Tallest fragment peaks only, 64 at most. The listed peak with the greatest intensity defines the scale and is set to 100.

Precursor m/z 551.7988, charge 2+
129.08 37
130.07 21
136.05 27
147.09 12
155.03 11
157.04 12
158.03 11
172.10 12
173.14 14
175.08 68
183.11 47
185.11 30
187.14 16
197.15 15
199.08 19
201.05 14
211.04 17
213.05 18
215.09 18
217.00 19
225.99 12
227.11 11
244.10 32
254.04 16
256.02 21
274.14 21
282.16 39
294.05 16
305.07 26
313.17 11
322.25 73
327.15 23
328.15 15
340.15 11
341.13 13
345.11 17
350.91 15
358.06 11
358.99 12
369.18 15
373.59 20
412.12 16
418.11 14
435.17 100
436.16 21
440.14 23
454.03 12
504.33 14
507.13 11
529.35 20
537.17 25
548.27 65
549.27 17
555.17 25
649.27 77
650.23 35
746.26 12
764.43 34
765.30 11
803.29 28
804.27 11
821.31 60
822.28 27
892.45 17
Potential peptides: {"[Dehydrated]-EVAGDTIIFR": "99%"}
Molecular formula: C50H79N13O15
Intensity explained: 52%
Protein match: Neurofascin (Nfasc, P97685)
Position in protein: 387-396
Precursor neutral mass: 1101.583 Da
Order not shown by the fragments: E1-V2
Ion assignments:
  157.04 y1-H2O
  175.08 y1
  183.11 a2
  211.04 b2
  254.04 a3
  282.16 b3
  305.07 y2-NH3
  322.25 y2
  435.17 y3
  454.03 b5
  537.17 b6-H2O
  548.27 y4
  549.27 y4 M+1
  555.17 b6
  649.27 y5
  650.23 y5 M+1
  764.43 y6
  765.30 y6 M+1
  821.31 y7
  822.28 y7 M+1
  892.45 y8

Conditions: Taxonomy: Rattus norvegicus. Experimental condition: strain: Sprague Dawley; material: ventral tegmental area tissue; extract: RIPA lysate, SDS-PAGE in-gel trypsin digest. Instrument = Orbitrap Fusion Lumos. The fragment scans are low resolution (about ±0.5 m/z).